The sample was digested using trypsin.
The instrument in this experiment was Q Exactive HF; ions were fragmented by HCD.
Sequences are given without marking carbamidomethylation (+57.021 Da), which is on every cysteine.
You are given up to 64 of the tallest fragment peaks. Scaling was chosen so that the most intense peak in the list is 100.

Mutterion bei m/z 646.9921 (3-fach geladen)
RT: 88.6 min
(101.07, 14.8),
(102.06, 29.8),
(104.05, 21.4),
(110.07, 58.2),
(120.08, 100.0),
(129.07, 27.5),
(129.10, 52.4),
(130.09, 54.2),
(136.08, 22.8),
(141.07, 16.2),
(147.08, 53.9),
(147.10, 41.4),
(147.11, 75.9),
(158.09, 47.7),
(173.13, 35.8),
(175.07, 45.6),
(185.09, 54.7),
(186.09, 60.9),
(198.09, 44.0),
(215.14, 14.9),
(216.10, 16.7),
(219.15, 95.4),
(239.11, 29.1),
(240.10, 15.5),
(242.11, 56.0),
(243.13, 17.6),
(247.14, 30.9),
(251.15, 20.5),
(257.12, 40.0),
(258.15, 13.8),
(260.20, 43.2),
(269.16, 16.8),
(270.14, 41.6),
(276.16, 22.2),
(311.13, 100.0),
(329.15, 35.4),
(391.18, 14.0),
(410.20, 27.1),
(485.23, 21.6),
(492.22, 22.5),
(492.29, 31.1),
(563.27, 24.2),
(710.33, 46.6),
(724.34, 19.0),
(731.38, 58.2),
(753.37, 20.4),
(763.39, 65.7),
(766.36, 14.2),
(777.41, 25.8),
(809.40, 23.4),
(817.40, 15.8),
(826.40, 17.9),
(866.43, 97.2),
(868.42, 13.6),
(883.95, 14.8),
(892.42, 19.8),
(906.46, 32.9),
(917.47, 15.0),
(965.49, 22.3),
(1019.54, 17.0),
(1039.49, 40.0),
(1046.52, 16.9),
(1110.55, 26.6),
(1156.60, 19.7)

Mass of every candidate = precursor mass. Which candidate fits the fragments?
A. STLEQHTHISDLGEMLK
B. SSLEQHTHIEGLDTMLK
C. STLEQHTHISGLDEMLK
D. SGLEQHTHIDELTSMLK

B. The matched b and y ions number 2 for A, 10 for B, 2 for C and 3 for D.

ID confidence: 0.99
Interpreted peaks: 147.11 (y1) | 260.20 (y2) | 492.29 (y4) | 777.41 (y7) | 906.46 (y8) | 1019.54 (y9) | 1156.60 (y10) | 826.40 (y14^2) | 175.07 (b2) | 724.34 (b13^2) | 129.10 (y1-H2O) | 130.09 (y1-NH3) | 753.37 (y13-NH3^2) | 817.40 (y14-H2O^2) | 917.47 (y16-H2O^2) | 270.14 (b3-H2O) | 147.08 (a2) | 101.07 (immonium Q) | 102.06 (immonium E) | 104.05 (immonium M) | 110.07 (immonium H)